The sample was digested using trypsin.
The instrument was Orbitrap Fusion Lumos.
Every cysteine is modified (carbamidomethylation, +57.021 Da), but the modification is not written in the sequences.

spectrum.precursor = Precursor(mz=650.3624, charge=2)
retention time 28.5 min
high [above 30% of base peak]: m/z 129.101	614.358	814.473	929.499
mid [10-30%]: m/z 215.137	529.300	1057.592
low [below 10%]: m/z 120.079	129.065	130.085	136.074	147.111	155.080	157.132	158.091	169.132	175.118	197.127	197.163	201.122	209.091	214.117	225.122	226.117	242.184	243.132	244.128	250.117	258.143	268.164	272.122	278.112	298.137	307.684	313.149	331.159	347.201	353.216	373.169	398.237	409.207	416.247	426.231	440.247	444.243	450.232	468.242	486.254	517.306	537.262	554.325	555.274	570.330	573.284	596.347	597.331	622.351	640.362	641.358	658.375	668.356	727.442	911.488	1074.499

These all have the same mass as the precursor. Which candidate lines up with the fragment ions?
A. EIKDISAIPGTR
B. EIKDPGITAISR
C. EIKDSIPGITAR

Choice C (EIKDSIPGITAR).

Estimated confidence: 0.99
Matched peaks: 175.12: y1; 347.20: y3; 517.31: y5; 614.36: y6; 307.68: y6++; 727.44: y7; 814.47: y8; 929.50: y9; 1057.59: y10; 529.30: y10++; 243.13: b2; 486.25: b4; 573.28: b5; 158.09: y1-NH3; 596.35: y6-H2O; 597.33: y6-NH3; 911.49: y9-H2O; 225.12: b2-H2O; 353.22: b3-H2O; 468.24: b4-H2O; 555.27: b5-H2O; 668.36: b6-H2O; 215.14: a2; 641.36: precursor-H2O++; 155.08: int. PG; 201.12: int. SI; 242.18: int. IK; 244.13: int. KD; 268.16: int. IPG; 313.15: int. KDS-H2O; 331.16: int. KDS; 440.25: int. PGITA; 444.24: int. IKDS